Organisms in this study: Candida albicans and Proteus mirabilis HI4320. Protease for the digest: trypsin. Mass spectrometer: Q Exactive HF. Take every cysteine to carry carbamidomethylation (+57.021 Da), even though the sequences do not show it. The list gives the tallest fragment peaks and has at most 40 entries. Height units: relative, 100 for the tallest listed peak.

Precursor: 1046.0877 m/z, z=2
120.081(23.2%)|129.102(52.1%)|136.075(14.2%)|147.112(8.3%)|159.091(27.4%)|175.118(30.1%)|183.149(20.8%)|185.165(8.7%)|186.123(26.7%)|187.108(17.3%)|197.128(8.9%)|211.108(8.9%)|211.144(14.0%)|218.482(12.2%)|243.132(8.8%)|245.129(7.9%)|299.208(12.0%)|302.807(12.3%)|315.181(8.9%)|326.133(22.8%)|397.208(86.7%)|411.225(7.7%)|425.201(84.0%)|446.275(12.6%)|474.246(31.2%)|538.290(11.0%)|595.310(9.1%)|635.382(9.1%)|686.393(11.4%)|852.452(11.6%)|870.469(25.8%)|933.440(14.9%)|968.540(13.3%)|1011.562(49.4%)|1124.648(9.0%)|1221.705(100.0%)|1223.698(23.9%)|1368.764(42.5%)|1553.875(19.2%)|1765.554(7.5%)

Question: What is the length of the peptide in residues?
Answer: 19 residues long.

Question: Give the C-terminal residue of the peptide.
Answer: The residue is arginine (R).

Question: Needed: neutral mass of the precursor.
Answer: 2090.161 Da, obtained as 2 × (m/z − 1.00728).

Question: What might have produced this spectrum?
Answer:
* [Gln->pyro-Glu]-QVDVLGKFPLPVEVIPMAR 0.99

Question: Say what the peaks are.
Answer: 120.081 (F immonium), 175.118 (y1), 183.149 (int(PL-CO)), 186.123 (int(GK)), 197.128 (int(PV)), 211.108 (b2), 211.144 (int(PL)), 245.129 (int(FP)), 299.208 (int(LGK)), 326.133 (b3), 397.208 (a4), 425.201 (b4), 446.275 (int(LGKF)), 474.246 (y4), 538.290 (b5), 595.310 (b6), 686.393 (y6), 852.452 (b8-H2O), 870.469 (b8), 1011.562 (y9), 1124.648 (y10), 1221.705 (y11), 1368.764 (y12), 1553.875 (y14)

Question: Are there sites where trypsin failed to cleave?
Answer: 1, on the C-terminal side of K7.

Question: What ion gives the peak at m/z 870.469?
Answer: The peak at m/z 870.469 is b8: the first 8 residues (QVDVLGKF), charge 1+.

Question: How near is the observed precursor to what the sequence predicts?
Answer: Expected m/z 1046.0872; deviation +0.5 ppm.